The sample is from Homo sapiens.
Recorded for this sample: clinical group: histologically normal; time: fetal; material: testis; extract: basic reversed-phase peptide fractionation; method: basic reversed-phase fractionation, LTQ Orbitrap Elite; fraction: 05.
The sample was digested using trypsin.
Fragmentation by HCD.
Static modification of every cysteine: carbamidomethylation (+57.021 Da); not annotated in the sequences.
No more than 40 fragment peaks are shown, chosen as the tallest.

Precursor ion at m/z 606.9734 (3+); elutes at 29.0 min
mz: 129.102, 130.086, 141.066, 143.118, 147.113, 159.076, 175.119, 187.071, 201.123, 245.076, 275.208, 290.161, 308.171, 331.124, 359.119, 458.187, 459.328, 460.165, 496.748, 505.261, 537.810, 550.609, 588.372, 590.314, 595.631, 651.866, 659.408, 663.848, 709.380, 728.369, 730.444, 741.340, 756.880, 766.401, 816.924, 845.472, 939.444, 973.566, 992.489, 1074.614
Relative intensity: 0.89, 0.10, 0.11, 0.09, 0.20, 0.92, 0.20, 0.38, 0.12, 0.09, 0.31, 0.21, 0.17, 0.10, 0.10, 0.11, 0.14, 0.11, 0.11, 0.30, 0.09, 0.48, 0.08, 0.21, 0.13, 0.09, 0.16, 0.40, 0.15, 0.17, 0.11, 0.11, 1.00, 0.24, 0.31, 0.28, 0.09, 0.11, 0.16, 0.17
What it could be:
1) DATNDQ[Deamidated]VTKDAAEAIKK | very strong, 98%
Elemental formula: C75H127N21O31
Intensity explained: 58%
Backbone bonds with an ion: 13 of 16
Protein: Isocitrate dehydrogenase [NADP] cytoplasmic (IDH1, O75874)
Position in protein: 50-66
Measured neutral mass: 1817.898 Da
Annotation: y1-H2O 129.102, y1-NH3 130.086, y1 147.113, a2 159.076, b2 187.071, int(VT) 201.123, int(DQ[Deamidated]) 245.076, y2 275.208, int(TND) 331.124, int(NDQ[Deamidated]) 359.119, int(NDQ[Deamidated]V) 458.187, y4 459.328, int(TNDQ[Deamidated]) 460.165, y10++ 537.810, y5 588.372, y12++ 651.866, y6 659.408, y13++ 709.380, y7 730.444, y14++ 766.401, y15++ 816.924, y8 845.472, y9 973.566, y10 1074.614